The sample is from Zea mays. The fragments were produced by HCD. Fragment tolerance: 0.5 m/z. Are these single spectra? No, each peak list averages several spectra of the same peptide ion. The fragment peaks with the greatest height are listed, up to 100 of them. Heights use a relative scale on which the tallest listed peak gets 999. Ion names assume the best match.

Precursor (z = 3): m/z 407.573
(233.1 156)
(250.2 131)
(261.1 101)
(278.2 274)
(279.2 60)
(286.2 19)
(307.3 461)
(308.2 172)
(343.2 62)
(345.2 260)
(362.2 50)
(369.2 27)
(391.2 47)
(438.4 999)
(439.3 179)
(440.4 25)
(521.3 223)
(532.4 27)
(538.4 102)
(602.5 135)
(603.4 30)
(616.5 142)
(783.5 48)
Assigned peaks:
  521.3 y4
  783.5 y6
  438.4 b4
  307.3 b3-H2O
  261.1 y4^2 or b5-NH3^2
  439.3 b4 isotope
Top hit: KPVIVYNYPK, probability 60%; another sequence or form, probability 40%